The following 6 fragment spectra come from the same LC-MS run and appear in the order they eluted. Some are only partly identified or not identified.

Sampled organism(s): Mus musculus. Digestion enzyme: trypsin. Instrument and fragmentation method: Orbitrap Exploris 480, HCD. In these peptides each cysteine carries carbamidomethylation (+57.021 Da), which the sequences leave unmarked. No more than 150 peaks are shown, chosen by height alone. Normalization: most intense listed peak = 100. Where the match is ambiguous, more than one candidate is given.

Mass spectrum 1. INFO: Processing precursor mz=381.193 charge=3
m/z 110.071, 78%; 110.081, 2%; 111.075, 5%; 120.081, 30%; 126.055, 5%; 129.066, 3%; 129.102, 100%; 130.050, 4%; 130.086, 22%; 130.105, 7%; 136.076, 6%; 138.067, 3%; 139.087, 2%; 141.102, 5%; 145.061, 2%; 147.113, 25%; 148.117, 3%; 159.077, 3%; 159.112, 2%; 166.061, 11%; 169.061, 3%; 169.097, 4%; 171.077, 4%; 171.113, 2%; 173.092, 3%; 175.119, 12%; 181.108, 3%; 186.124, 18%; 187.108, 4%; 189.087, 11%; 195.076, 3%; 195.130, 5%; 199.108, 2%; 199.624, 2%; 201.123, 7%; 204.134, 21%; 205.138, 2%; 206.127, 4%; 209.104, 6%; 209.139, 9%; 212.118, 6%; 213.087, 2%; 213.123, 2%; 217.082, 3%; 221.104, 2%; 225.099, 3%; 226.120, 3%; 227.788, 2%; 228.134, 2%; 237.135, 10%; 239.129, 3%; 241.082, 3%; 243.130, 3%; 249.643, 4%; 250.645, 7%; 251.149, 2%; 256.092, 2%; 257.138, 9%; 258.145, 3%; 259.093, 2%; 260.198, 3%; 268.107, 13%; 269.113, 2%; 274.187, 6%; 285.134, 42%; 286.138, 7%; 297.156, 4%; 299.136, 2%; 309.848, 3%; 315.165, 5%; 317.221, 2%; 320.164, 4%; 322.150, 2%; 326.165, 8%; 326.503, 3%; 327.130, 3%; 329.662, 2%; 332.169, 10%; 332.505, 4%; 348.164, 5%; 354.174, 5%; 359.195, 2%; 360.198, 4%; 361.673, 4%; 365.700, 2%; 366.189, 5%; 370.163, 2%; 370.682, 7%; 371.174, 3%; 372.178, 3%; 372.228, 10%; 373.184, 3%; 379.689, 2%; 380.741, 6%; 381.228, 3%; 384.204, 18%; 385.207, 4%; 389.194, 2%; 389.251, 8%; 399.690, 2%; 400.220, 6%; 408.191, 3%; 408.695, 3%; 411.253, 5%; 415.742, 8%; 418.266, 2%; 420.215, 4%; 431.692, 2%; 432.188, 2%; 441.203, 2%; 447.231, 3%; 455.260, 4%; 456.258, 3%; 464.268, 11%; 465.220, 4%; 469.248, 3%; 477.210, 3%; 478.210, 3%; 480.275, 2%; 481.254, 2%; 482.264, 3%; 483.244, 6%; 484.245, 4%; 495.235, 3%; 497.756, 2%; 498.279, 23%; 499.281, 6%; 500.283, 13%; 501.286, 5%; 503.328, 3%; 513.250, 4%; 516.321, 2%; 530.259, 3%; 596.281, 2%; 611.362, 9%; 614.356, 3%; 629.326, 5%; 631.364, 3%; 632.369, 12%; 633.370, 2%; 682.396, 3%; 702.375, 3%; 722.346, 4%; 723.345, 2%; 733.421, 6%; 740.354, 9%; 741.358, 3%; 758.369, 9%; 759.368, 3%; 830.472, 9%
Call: FHVEEE[Dehydrated]GKGK, 0.90
Peak annotations: [(110.071, "H immonium"), (111.075, "H immonium isotope"), (120.081, "F immonium"), (129.102, "y1-H2O"), (130.086, "y1-NH3"), (130.105, "y1-H2O isotope"), (147.113, "y1"), (148.117, "y1 isotope"), (169.061, "int. E[Dehydrated]G"), (186.124, "y2-H2O"), (187.108, "y2-NH3"), (195.130, "y4++"), (204.134, "y2"), (205.138, "y2 isotope"), (209.139, "int. HV-CO"), (213.087, "int. EE[Dehydrated]-CO"), (237.135, "int. HV"), (241.082, "int. EE[Dehydrated]"), (250.645, "y5++"), (251.149, "y5++ isotope"), (257.138, "a2"), (259.093, "int. EE"), (285.134, "b2"), (286.138, "b2 isotope"), (297.156, "int. E[Dehydrated]GK"), (315.165, "y6++"), (332.169, "y9+++"), (332.505, "y9+++ isotope"), (354.174, "int. E[Dehydrated]GKG"), (366.189, "b3-H2O"), (370.682, "y7-H2O++"), (371.174, "y7-NH3++"), (372.228, "y4-NH3"), (384.204, "b3"), (385.207, "b3 isotope"), (389.251, "y4"), (420.215, "y8-H2O++"), (495.235, "b4-H2O"), (497.756, "y9++"), (500.283, "y5"), (501.286, "y5 isotope"), (513.250, "b4"), (629.326, "y6"), (740.354, "y7-H2O"), (741.358, "y7-H2O isotope"), (758.369, "y7"), (759.368, "y7 isotope")]

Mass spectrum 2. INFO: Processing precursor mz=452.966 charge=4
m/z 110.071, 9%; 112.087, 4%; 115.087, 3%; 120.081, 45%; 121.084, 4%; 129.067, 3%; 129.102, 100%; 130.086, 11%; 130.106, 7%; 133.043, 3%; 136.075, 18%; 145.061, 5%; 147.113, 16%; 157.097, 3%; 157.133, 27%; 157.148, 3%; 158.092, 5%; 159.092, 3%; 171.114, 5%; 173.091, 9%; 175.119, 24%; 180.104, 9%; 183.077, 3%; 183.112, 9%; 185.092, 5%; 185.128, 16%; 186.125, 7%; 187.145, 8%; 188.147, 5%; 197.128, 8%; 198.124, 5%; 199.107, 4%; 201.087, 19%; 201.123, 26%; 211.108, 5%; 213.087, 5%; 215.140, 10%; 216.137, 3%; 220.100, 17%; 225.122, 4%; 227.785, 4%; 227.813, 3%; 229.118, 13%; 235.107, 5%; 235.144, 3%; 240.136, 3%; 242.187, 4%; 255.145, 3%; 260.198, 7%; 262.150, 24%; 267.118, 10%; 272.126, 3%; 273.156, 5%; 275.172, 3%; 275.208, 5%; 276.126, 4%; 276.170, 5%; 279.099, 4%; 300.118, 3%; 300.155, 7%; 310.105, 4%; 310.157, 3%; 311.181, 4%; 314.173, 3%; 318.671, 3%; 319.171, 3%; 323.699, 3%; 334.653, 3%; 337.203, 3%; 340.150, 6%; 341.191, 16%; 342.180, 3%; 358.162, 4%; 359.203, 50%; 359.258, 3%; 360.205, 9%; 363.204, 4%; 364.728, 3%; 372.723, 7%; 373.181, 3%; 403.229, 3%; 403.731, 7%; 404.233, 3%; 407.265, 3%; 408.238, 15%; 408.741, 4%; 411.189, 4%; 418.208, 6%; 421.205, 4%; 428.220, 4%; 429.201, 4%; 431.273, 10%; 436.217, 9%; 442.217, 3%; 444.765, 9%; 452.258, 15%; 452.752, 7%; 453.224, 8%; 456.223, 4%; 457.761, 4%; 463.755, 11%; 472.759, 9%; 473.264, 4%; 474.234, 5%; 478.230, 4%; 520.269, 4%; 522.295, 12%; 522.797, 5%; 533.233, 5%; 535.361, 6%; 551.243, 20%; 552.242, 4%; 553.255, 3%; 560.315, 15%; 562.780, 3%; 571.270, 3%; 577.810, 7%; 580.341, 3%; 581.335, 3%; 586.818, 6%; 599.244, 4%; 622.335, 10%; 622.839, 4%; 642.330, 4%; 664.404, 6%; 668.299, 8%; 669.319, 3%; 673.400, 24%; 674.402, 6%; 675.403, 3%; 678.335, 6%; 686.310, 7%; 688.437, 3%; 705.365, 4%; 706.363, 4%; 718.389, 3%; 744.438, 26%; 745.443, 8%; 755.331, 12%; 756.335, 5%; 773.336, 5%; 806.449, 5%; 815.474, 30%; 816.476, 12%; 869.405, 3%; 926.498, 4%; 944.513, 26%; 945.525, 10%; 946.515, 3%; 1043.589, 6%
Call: no confident match

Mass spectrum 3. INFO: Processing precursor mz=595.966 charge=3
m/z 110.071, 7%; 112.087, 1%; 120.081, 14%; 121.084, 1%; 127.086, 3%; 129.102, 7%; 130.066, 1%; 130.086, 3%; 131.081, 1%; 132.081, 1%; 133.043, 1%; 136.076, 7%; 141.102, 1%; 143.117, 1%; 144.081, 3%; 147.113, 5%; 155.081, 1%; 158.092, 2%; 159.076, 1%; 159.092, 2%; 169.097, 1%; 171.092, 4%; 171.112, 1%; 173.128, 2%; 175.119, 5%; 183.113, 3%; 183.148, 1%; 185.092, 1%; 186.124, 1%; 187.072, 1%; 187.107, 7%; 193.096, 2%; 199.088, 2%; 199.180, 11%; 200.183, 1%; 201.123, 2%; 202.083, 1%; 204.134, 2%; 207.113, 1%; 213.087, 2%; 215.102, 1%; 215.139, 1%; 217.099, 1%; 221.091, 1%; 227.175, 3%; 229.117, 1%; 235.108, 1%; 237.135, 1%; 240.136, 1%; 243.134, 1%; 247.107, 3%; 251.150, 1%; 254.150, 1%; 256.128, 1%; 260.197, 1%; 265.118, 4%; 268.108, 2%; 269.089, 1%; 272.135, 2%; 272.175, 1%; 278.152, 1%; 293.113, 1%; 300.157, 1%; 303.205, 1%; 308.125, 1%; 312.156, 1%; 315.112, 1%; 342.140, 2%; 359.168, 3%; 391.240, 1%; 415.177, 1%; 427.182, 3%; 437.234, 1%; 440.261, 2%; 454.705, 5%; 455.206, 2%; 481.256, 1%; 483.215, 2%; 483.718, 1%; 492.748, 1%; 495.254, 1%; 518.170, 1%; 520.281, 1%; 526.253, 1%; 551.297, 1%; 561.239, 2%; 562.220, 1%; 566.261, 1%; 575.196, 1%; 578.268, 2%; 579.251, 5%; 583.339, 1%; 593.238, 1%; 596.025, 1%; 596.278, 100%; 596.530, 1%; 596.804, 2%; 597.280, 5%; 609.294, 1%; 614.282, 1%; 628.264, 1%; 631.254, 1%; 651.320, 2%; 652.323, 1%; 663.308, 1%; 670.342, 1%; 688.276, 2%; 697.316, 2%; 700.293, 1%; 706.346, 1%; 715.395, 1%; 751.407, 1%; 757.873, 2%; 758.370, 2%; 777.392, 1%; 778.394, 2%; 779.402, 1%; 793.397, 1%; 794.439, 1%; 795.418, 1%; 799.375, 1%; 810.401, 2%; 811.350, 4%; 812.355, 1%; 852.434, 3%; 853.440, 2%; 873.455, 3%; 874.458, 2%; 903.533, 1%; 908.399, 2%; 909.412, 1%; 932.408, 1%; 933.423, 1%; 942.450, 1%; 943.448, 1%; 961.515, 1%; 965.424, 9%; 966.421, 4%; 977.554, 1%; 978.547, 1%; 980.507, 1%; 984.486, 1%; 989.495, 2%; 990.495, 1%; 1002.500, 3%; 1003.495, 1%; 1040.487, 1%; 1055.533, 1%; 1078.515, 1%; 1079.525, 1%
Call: ISAPDVDVHGPDWHLK, 0.95
Peak annotations: [(110.071, "H immonium"), (129.102, "y1-H2O"), (130.086, "y1-NH3"), (147.113, "y1"), (159.092, "W immonium"), (173.128, "a2"), (183.113, "b2-H2O"), (201.123, "b2"), (254.150, "b3-H2O"), (260.197, "y2"), (495.254, "y8++"), (583.339, "y4"), (757.873, "y13++"), (758.370, "y13++ isotope"), (778.394, "y6-NH3"), (779.402, "y6-NH3 isotope"), (793.397, "y14++"), (795.418, "y6"), (852.434, "y7"), (853.440, "y7 isotope"), (989.495, "y8"), (990.495, "y8 isotope")]

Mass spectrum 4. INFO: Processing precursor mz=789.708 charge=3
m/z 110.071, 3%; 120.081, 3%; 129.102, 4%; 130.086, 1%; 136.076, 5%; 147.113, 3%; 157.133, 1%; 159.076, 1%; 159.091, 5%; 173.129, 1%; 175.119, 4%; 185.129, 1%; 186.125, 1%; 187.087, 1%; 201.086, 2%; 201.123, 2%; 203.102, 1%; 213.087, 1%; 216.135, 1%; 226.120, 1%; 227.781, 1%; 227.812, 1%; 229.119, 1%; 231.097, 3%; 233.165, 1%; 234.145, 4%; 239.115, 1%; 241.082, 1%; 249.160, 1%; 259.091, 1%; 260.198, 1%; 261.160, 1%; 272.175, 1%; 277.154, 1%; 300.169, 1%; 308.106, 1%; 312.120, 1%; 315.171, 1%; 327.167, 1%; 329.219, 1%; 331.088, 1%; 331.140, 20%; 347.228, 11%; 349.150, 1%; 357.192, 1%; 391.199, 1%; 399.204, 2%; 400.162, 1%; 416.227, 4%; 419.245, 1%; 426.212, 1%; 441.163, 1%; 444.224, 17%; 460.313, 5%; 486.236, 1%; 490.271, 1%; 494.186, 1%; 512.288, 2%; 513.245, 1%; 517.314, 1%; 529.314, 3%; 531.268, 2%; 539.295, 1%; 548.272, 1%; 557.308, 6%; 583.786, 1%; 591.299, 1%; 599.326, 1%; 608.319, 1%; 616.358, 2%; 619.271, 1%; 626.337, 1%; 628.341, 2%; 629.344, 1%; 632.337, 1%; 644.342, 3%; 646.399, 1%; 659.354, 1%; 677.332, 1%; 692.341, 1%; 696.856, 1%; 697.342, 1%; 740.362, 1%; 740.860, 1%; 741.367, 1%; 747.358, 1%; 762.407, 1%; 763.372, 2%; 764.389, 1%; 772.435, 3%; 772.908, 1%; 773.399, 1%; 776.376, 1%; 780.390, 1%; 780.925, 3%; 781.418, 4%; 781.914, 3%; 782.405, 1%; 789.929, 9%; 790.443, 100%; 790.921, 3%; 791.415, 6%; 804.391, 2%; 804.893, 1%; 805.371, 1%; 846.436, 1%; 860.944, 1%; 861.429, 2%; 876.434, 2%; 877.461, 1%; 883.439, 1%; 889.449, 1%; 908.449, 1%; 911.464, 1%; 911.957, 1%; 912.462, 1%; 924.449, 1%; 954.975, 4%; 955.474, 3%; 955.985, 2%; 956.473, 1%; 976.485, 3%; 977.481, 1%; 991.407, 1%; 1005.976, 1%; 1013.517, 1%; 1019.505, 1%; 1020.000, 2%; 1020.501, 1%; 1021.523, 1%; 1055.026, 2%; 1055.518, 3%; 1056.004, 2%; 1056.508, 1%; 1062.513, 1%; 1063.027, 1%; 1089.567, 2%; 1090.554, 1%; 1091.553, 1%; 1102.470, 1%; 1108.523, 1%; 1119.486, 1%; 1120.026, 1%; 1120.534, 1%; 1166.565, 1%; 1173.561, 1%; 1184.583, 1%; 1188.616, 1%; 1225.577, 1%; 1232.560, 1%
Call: EEAESTLQSFRQDVDN[Deamidated]ASLAR, 0.90
Peak annotations: [(120.081, "F immonium"), (175.119, "y1"), (231.097, "a2"), (241.082, "b2-H2O"), (259.091, "b2"), (312.120, "b3-H2O"), (441.163, "b4-H2O"), (517.314, "y5"), (632.337, "y6"), (696.856, "y12++"), (740.362, "y13++"), (740.860, "y13++ isotope"), (741.367, "y13++ 2nd isotope"), (747.358, "y7"), (804.391, "y14++"), (804.893, "y14++ isotope"), (846.436, "y8"), (860.944, "y15++"), (911.464, "y16++"), (954.975, "y17++"), (955.474, "y17++ isotope"), (1019.505, "y18++"), (1020.000, "y18++ isotope"), (1020.501, "y18++ 2nd isotope"), (1055.026, "y19++")]

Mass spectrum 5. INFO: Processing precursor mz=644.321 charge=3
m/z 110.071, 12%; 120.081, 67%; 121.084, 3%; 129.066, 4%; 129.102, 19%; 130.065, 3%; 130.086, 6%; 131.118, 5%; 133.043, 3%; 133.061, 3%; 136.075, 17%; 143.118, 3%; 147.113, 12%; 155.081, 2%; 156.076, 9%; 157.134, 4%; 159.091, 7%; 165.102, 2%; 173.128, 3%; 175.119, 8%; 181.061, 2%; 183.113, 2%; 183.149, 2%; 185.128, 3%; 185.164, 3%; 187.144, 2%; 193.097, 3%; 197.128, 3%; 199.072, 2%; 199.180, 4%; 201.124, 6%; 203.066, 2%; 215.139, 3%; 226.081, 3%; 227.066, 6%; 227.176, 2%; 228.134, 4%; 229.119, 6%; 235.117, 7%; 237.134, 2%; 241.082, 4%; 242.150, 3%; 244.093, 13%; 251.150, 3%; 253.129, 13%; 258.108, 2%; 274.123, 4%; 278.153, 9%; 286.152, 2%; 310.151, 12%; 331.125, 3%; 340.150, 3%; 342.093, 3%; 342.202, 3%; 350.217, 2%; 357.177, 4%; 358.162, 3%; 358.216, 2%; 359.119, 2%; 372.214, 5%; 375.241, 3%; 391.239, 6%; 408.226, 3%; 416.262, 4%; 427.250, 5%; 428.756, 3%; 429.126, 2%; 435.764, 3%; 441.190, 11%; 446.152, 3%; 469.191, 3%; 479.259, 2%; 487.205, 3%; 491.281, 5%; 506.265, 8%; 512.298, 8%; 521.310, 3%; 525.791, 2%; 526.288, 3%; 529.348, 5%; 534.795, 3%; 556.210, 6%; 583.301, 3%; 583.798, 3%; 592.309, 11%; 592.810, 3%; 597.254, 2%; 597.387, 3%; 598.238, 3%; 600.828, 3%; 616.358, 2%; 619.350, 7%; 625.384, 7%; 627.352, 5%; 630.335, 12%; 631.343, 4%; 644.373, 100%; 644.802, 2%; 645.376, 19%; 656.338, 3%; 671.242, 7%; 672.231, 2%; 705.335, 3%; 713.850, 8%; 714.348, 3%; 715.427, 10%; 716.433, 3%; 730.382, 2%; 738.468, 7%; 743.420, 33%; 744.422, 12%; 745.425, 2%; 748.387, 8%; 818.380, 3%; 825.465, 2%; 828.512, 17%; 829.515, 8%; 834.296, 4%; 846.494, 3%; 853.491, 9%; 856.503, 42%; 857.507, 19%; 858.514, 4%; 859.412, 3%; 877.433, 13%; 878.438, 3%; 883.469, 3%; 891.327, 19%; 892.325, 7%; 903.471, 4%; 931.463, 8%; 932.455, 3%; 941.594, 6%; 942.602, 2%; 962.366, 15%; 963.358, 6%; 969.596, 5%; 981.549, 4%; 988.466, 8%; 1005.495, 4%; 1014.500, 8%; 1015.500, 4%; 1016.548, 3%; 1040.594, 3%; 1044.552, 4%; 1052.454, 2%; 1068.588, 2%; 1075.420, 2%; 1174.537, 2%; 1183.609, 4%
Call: RPYGVGLLIAGYDDMGPH, 0.99
Peak annotations: [(110.071, "H immonium"), (136.075, "Y immonium"), (156.076, "y1"), (235.117, "y2-H2O"), (237.134, "b2-NH3"), (242.150, "int. IAG"), (253.129, "y2"), (278.153, "b5-H2O++"), (310.151, "y3"), (372.214, "b7++"), (428.756, "b8++"), (441.190, "y4"), (512.298, "b10-NH3++"), (630.335, "b6"), (631.343, "b6 isotope"), (671.242, "y6"), (715.427, "a7"), (716.433, "a7 isotope"), (743.420, "b7"), (744.422, "b7 isotope"), (745.425, "b7 2nd isotope"), (828.512, "a8"), (829.515, "a8 isotope"), (856.503, "b8"), (857.507, "b8 isotope"), (858.514, "b8 2nd isotope"), (891.327, "y8"), (892.325, "y8 isotope"), (962.366, "y9")]

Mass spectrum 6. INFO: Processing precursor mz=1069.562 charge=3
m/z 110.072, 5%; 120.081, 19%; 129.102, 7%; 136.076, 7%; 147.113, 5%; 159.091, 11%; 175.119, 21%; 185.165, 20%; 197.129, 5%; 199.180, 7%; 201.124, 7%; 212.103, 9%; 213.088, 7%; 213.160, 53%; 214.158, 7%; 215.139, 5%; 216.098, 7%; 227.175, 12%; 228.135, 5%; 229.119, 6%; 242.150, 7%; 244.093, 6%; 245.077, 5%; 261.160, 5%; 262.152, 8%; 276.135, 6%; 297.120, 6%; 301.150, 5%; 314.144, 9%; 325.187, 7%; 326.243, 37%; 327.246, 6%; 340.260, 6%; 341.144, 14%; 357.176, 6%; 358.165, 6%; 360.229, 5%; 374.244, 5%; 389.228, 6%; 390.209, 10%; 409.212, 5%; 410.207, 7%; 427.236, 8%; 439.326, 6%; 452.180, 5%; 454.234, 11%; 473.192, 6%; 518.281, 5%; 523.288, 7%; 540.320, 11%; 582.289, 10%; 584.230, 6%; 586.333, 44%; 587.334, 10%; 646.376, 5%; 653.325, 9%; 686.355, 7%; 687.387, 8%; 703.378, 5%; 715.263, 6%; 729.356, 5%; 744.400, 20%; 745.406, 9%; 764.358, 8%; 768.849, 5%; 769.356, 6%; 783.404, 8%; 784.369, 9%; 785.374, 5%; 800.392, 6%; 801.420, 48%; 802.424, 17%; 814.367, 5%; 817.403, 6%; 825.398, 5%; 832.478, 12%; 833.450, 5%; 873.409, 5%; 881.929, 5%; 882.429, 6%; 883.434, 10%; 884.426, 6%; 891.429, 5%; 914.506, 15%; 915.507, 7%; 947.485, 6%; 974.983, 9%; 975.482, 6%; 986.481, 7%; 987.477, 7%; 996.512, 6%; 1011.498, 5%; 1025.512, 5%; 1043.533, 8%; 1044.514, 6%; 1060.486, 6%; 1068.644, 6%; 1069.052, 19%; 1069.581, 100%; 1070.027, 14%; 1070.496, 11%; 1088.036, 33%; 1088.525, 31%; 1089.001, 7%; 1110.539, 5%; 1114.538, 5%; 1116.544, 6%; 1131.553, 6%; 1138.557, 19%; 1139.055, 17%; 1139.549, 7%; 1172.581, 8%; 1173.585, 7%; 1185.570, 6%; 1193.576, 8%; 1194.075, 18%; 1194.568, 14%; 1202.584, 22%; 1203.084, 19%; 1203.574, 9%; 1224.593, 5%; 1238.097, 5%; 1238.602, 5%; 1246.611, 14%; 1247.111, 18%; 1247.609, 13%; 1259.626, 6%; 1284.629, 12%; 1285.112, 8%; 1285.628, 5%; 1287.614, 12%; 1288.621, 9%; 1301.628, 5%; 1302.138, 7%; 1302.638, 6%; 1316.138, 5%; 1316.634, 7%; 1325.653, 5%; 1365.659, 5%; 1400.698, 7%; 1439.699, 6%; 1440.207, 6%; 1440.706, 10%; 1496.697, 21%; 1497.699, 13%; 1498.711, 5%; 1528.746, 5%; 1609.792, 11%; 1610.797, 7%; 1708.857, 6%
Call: VLLLFQPNELQAMVIGNTNYDWKELEK picked at isotope +1, 0.98
Peak annotations: [(120.081, "F immonium"), (129.102, "y1-H2O"), (136.076, "Y immonium"), (147.113, "y1"), (159.091, "W immonium"), (185.165, "a2"), (213.160, "b2"), (326.243, "b3"), (327.246, "b3 isotope"), (340.260, "int. LLL"), (341.144, "int. PNE"), (357.176, "int. NEL"), (374.244, "int. LLF"), (439.326, "b4"), (518.281, "y4"), (582.289, "int. PNELQ"), (646.376, "y5"), (653.325, "int. PNELQA"), (947.485, "y7"), (1011.498, "y17-NH3++"), (1110.539, "y8"), (1224.593, "y9"), (1238.097, "y21-NH3++"), (1238.602, "y21-NH3++ isotope"), (1246.611, "y21++"), (1247.111, "y21++ isotope"), (1247.609, "y21++ 2nd isotope"), (1301.628, "y22-H2O++"), (1302.138, "y22-H2O++ isotope"), (1302.638, "y22-H2O++ 2nd isotope"), (1325.653, "y10"), (1400.698, "b24-NH3++"), (1439.699, "y11"), (1440.706, "y11 isotope"), (1496.697, "y12"), (1497.699, "y12 isotope"), (1498.711, "y12 2nd isotope"), (1609.792, "y13"), (1610.797, "y13 isotope"), (1708.857, "y14")]